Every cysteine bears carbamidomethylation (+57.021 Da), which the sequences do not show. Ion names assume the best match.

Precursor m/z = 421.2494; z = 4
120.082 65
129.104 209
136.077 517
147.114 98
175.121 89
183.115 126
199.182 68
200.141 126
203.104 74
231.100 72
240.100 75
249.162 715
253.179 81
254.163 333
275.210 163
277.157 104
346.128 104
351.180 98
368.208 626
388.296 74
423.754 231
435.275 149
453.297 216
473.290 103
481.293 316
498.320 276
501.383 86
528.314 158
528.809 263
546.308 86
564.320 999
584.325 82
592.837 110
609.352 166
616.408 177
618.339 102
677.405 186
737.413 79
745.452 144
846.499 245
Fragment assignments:
y1: 147.114
y2: 275.210
y3: 388.296
y4: 501.383
y5: 616.408
y6: 745.452
y7: 846.499
y7 2+: 423.754
y8 2+: 473.290
b2: 254.163
b3: 368.208
b4: 481.293
b5: 609.352
b6: 737.413
y1-H2O: 129.104
y9-H2O 2+: 528.314
y9-NH3 2+: 528.809
y10-NH3 2+: 592.837
b3-NH3: 351.180
a4: 453.297
int. TE-CO: 203.104
int. TE: 231.100
int. TEN[Deamidated]: 346.128
Putative peptide: RPNLQQVTEN[Deamidated]LIKK (very high)
PTMs: deamidation on N10
Elemental formula: C73H128N22O23
Calculated mass: 1680.9523 Da
Share of listed intensity explained: 52%
Bonds covered: 12 of 13
Source protein: BMP/retinoic acid-inducible neural-specific protein 2 (BRINP2, Q9C0B6)
Taxon: Homo sapiens
Residues whose order the peaks leave open: R1-P2

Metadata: Sample species: Homo sapiens. Proteins were subjected to digestion with trypsin. Fragmentation type: HCD.